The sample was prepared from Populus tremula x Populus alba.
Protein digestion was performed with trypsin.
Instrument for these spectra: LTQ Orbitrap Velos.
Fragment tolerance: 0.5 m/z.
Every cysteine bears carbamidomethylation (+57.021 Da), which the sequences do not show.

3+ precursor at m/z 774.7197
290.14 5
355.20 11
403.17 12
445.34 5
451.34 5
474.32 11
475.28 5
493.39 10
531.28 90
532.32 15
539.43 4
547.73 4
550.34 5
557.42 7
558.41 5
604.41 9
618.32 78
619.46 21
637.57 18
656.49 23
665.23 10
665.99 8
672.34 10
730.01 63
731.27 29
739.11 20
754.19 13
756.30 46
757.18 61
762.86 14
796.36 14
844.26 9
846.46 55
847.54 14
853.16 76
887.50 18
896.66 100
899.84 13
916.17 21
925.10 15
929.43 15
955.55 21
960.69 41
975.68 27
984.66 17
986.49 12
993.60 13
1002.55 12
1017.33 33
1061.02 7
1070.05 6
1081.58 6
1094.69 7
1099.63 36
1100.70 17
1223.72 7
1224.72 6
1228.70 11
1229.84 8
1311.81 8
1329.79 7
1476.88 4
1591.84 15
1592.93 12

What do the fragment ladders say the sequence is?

Since the precursor at m/z 774.7197 has charge 3+, its neutral mass is 2321.137 Da.

The y series is read from the C-terminus and starts from water plus a proton (19.018):
y2 290.14: +271.12 = a gap that may be D + R (this step gives no order)
y3 403.17: +113.03 = L/I
y4 474.32: +71.15 = A
y5 531.28: +56.96 = G
y6 618.32: +87.04 = S
y7 731.27: +112.95 = L/I
y8 846.46: +115.19 = D
y9 993.60: +147.14 = F
y10 1094.69: +101.09 = T
y11 1223.72: +129.03 = E
Last y ion to whole peptide (MH+): 1098.42 = residues not identified by this step

b ladder as read from the N-terminus, with a proton (1.007) as the base:
b? 355.20: +354.19 = residues not identified by this step
b? 557.42: +202.22 = a gap that may be A + M, or D + S, or T + T (this step gives no order)
b? 672.34: +114.92 = D
b? 929.43: +257.09 = a gap that may be A + W, or C(+57.02) + P, or E + K/Q, or R + T (this step gives no order)
b? 986.49: +57.06 = G
b? 1099.63: +113.14 = L/I
b? 1228.70: +129.07 = E
b? 1329.79: +101.09 = T
b? 1476.88: +147.09 = F
b? 1591.84: +114.96 = D

Together the steps give {354.19}{202.22}D{257.09}GLETFDLSGAL{271.12}, with each open stretch written as its mass. L = Leu or Ile.

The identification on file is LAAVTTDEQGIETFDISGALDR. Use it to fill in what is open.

- LAAV: calculated 354.227, observed 354.19
- TT: calculated 202.095, observed 202.22
- EQ: calculated 257.101, observed 257.09
- DR: calculated 271.128, observed 271.12
Peptide mass: 2321.139 Da (calculated).

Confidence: 0.99
Explained peaks: y2 = 290.14, b4 = 355.20, y3 = 403.17, y4 = 474.32, y4 iso1 = 475.28, y5 = 531.28, y5 iso1 = 532.32, b6-18 = 539.43, y10^2 = 547.73, b11^2 = 550.34, b6 = 557.42, y6 = 618.32, y6 iso1 = 619.46, b13-18^2 = 656.49, b13^2 = 665.23, b7 = 672.34, b14-18^2 = 730.01, y7 = 731.27, b14^2 = 739.11, b15^2 = 796.36, y8 = 846.46, y8 iso1 = 847.54, b16^2 = 853.16, b17-18^2 = 887.50, b17^2 = 896.66, b18-18^2 = 916.17, b18^2 or y17-18^2 = 925.10, b9 = 929.43, b19^2 = 960.69, y18^2 = 984.66, b10 = 986.49, y9 = 993.60, b20^2 = 1017.33, b11-18 = 1081.58, y10 = 1094.69, b11 = 1099.63, b11 iso1 = 1100.70, y11 = 1223.72, y11 iso1 = 1224.72, b12 = 1228.70, b12 iso1 = 1229.84, b13 = 1329.79, b14 = 1476.88, b15 = 1591.84, b15 iso1 = 1592.93